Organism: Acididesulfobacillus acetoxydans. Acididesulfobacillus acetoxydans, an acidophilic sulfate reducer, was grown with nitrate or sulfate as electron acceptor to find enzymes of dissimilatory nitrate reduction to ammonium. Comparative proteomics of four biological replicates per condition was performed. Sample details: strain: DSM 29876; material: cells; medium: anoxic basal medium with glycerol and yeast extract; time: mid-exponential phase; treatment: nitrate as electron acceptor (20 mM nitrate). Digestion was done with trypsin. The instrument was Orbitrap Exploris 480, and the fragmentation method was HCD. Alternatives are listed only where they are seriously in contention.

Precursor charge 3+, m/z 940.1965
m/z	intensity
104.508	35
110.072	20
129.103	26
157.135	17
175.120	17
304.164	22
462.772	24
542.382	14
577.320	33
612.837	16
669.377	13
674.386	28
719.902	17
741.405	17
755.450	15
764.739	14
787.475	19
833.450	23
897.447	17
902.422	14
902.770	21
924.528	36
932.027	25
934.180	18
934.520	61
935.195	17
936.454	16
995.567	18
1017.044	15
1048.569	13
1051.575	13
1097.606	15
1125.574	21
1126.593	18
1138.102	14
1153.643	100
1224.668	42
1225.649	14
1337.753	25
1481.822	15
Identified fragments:
110.07 H immonium
157.14 a2
175.12 y1
462.77 y8++
577.32 y11++
612.84 b12++
669.38 b13++
674.39 y6
719.90 b14++
741.41 y14++
755.45 b7
787.48 y7
833.45 b16++
924.53 y8
934.18 parent-H2O+++
934.52 parent-NH3+++
995.57 y9
1097.61 a11
1125.57 b11
1153.64 y11
1224.67 b12
1337.75 b13
1481.82 y14
Peptide call: ALTEIARPDTGVITNIGTAHLELLGSR
Posterior probability: 90%
Modifications: none
Share of listed intensity explained: 66%
Bond coverage: 11 of 26
Organism: Acididesulfobacillus acetoxydans
Measured neutral mass: 2817.568 Da